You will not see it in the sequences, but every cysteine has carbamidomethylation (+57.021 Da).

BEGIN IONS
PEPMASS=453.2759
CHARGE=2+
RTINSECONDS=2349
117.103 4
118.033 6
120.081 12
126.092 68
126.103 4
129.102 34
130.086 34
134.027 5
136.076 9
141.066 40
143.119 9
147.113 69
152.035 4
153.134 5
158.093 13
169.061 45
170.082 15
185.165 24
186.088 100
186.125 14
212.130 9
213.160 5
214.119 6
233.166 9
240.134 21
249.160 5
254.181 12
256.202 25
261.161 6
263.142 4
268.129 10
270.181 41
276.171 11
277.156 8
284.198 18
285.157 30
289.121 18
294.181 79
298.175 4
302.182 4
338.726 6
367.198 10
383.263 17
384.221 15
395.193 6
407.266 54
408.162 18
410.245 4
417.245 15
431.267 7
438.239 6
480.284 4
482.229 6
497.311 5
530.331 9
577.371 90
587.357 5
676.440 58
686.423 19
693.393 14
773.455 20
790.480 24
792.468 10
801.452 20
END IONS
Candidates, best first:
1. IVYLYTK[+6.0201] [90%]
Mods: a heavy SILAC label on K7 | Calculated mass: 904.5365 Da | Mass error: +0.8 ppm | Bonds covered: 6 of 6 | Neutral mass: 904.537 Da | Stretches of unproven order: none
Marked peaks:
136.076 → immonium Y
153.134 → y1
185.165 → a2
213.160 → b2
254.181 → y2
417.245 → y3
530.331 → y4
693.393 → y5
792.468 → y6

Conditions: Material from Mus musculus was analysed. Conditions of this sample: material: liver; genotype: Acsf3 knockdown (sh-Acsf3); time: 21 hour; extract: anti-malonyl-lysine antibody enrichment; spike-in: heavy SILAC liver reference mix. Proteolysis: trypsin. Instrument: Orbitrap Exploris 480, HCD.